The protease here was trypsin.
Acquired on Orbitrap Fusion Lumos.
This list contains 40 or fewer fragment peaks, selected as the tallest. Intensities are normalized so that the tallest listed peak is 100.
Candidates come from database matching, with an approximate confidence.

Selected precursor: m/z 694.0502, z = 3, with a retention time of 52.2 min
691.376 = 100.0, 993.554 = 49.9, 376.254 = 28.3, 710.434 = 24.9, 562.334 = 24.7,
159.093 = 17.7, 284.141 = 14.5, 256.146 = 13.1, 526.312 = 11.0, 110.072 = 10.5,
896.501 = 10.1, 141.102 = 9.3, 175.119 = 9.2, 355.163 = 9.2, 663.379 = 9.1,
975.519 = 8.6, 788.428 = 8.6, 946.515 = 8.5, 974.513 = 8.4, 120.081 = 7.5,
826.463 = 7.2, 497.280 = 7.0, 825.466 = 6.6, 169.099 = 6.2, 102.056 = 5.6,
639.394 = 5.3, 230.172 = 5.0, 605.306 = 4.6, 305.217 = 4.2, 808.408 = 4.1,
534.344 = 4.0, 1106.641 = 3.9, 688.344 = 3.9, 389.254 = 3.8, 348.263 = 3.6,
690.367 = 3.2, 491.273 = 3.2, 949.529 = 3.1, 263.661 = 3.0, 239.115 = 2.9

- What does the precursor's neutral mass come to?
  Evaluating 3 × (m/z − 1.00728) gives 2079.129 Da.

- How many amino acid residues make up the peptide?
  15 residues in total.

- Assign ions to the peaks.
  175.119 = y1 +R, 389.254 = y3 +TL, 526.312 = y4 +H, 263.661 = y4^2, 639.394 = y5 +L, 710.434 = y6 +A, 825.466 = y7 +D, 896.501 = y8 +A, 993.554 = y9 +P, 497.280 = y9^2, 1106.641 = y10 +L, 376.254 = b1 +[+304.2071]-A, 562.334 = b2 +W, 691.376 = b3 +E, 788.428 = b4 +P, 974.513 = b5 +W, 348.263 = a1, 534.344 = a2, 663.379 = a3, 946.515 = a5, 141.102 = int(PA-CO), 169.099 = int(PA), 239.115 = int(HT), 256.146 = int(PW-CO), 284.141 = int(PW), 355.163 = int(PADA), 605.306 = int(PADALH), 102.056 = imm E, 110.072 = imm H, 159.093 = imm W, 305.217 = intact tag, 975.519 = b5 13C

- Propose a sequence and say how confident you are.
  * [+304.2071]-AWEPWLPADALHTLR - 0.99

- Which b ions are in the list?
  b1, b2, b3, b4 and b5.

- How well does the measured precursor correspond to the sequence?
  That is an error of +2.9 ppm, since the calculated m/z is 694.0482.

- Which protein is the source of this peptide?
  Sphingomyelin phosphodiesterase (Smpd1, Q04519), residues 346 to 360.

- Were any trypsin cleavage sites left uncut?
  Count: 0.